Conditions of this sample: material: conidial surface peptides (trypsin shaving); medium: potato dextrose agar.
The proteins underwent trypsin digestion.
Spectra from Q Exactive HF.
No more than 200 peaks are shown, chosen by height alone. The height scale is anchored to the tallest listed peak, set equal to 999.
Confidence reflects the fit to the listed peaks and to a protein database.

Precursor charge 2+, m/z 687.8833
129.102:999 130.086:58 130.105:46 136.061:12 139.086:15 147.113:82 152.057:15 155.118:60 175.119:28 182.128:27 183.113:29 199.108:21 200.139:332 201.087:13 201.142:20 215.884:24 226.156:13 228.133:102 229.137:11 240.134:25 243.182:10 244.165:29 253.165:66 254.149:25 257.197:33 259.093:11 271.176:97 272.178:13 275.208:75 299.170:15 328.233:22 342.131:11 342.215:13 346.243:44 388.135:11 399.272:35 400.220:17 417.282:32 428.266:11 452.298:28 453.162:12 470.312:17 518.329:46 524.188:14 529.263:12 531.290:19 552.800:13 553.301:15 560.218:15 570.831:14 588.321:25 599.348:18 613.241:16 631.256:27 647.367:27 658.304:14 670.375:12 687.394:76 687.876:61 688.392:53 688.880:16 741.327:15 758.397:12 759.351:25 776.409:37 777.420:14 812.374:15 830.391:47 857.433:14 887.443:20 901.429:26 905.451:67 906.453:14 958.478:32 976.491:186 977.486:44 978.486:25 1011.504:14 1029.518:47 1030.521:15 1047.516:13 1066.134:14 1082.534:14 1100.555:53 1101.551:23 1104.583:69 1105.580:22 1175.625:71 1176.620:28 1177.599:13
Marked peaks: y_1 +K at 147.113; y_2 +K at 275.208; y_3 +A at 346.243; y_4 +A at 417.282; y_5 +T at 518.329; y_6 +E at 647.367; y_7 +E at 776.409; y_8 +E at 905.451; y_9 +A at 976.491; y_10 +K at 1104.583; y_10^2 at 552.800; y_11 +A at 1175.625; y_11^2 at 588.321; b_2 +AK at 200.139; b_3 +A at 271.176; b_4 +K at 399.272; b_5 +A at 470.312; b_6 +E at 599.348; b_8 +EE at 857.433; b_9 +T at 958.478; b_10 +A at 1029.518; b_11 +A at 1100.555; y_1-H2O at 129.102; y_1-NH3 at 130.086; y_2-H2O at 257.197; y_3-H2O at 328.233; y_7-H2O at 758.397; y_8-H2O at 887.443; b_2-H2O at 182.128; b_2-NH3 at 183.113; b_3-H2O at 253.165; b_3-NH3 at 254.149; b_5-H2O at 452.298; b_10-H2O at 1011.504; b_11-H2O at 1082.534; a_3 at 243.182; internal AE at 201.087; internal EE at 259.093; internal EEE at 388.135; internal AKAE at 400.220; y_1-H2O M+1 at 130.105; b_2 M+1 at 201.142; b_3 M+1 at 272.178; y_10^2 M+1 at 553.301; y_8 M+1 at 906.453; y_9 M+1 at 977.486; y_9 M+2 at 978.486; b_10 M+1 at 1030.521; b_11 M+1 at 1101.551; y_10 M+1 at 1105.580; y_11 M+1 at 1176.620
Proposed peptide: AKAKAEEETAAKK
Estimated confidence: almost certain
PTMs: none | Molecular formula: C58H103N17O21 | Error: +0.4 ppm | Bond coverage: 11 of 12 | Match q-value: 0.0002 | Measured neutral mass: 1373.752 Da | Order not fixed by the main ion series: A1-K2